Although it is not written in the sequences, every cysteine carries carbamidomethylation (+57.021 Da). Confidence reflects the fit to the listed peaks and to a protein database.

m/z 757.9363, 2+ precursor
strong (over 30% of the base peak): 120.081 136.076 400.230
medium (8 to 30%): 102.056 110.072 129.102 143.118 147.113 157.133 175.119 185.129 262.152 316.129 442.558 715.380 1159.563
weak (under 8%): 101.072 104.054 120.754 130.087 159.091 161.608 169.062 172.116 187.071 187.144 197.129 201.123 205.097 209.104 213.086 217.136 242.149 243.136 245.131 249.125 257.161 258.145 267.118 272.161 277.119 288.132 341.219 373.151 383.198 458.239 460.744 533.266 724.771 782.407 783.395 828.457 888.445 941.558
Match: AIELFLISLDPQR (confidence 98%)
Chemical formula: C70H115N17O20
Error: +5.0 ppm
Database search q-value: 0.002
From protein: Alcohol dehydrogenase, iron-dependent (FUT82_01120, A0A0B7GWS6)
Observed mass: 1513.858 Da
Residues the ladder does not order: A1-I2, E3-F5, S8-D10, P11-Q12
Fragment matches: 120.08 = Imm-F, 400.23 = y3, 175.12 = y1, 185.13 = b2, 157.13 = a2, 102.06 = Imm-E, 715.38 = y6, 941.56 = y8, 101.07 = Imm-Q, 828.46 = y7, 383.20 = y3-NH3

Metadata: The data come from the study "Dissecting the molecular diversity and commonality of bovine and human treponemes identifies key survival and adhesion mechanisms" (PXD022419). Sample conditions: material: cell pellet. Proteolysis was carried out with trypsin. Mass spectrometer used: Q Exactive.